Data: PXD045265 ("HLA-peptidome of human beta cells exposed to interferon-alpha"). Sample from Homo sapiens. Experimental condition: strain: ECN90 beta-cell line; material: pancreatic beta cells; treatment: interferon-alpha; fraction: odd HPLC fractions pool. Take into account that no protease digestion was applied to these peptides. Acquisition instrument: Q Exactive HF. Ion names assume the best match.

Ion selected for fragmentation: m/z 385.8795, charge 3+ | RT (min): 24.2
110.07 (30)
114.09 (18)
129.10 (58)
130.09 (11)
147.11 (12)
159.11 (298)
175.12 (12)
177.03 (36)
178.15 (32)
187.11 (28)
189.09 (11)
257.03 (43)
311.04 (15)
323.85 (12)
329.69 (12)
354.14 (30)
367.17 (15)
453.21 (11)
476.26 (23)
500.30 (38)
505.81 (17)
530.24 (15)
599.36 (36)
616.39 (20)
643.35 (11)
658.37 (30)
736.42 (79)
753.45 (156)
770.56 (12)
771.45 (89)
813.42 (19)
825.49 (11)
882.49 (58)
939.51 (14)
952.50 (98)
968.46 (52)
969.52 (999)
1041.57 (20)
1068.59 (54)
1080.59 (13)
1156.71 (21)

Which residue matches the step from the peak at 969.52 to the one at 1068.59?
Observed 99.07, residue mass 99.07, matched to valine (V).

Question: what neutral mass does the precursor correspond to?
A neutral mass of 1154.617 Da follows from (m/z − 1.00728) × 3.

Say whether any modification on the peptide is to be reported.
No.

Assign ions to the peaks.
y1+ +R 175.12, y5+ 616.39, y6+ +H 753.45, y7+ +E 882.49, y8+ +S 969.52, y8+++ 323.85, y9+ +V 1068.59, b2+ +SV 187.11, y4-NH3+ 500.30, y5-NH3+ 599.36, y6-NH3+ 736.42, y8-NH3+ 952.50, y8-H2O++ 476.26, a2+ 159.11, int(SEH) 354.14, int(VSEH) 453.21, imm. H 110.07

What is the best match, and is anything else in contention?
SVSEHVVRSR (confidence 0.99)